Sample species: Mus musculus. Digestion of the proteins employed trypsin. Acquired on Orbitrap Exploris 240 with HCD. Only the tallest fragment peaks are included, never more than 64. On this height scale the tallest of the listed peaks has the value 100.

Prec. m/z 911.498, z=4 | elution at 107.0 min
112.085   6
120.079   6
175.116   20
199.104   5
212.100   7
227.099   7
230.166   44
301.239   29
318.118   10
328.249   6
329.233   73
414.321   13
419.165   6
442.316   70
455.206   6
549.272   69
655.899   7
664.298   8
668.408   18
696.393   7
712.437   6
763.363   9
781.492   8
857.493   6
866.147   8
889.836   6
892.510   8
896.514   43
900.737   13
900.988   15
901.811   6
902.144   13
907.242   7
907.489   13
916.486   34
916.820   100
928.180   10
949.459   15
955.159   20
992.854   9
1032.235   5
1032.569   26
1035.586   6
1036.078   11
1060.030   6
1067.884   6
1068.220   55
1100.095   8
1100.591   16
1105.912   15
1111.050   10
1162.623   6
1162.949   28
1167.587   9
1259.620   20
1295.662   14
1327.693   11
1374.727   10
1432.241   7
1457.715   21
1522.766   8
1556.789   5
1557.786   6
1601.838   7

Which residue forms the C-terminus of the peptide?
R, arginine.

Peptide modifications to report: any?
Yes, the peptide carries a TMT 6/10/11-plex tag on the N-terminus, deamidation on N6, a TMT 6/10/11-plex tag on K8 and carbamidomethylation on C28.

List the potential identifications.
[+229.1629]-VIPELN[+0.9840]GK[+229.1629]LTGMAFRVPTPNVSVVDLTC[+57.0215]R
Assignment confidence: confident, 98%

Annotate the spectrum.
[(175.116, "y1"), (549.272, "y4"), (664.298, "y5"), (763.363, "y6"), (949.459, "y8"), (1259.620, "y11"), (1457.715, "y13"), (1556.789, "y14"), (1060.030, "y19^2+"), (916.486, "y23^3+"), (1067.884, "y27^3+"), (329.233, "b1"), (442.316, "b2"), (668.408, "b4"), (781.492, "b5"), (896.514, "b6"), (655.899, "b8^2+"), (712.437, "b9^2+"), (892.510, "b13^2+"), (696.393, "b15^3+"), (1032.235, "b25^3+"), (318.118, "y2-NH3"), (419.165, "y3-NH3"), (1035.586, "b15-NH3^2+"), (301.239, "a1"), (414.321, "a2"), (907.242, "precursor-NH3^4+"), (199.104, "int(PT)"), (212.100, "int(PN)"), (227.099, "int(PE)"), (455.206, "int(PELN[+0.9840])"), (112.085, "Imm-R-NH3"), (120.079, "Imm-F"), (230.166, "intact tag"), (907.489, "precursor-NH3^4+ M+1"), (916.820, "y23^3+ M+1"), (1557.786, "y14 M+1")]

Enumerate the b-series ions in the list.
b1, b2, b4, b5, b6, b8, b9, b13, b15 and b25.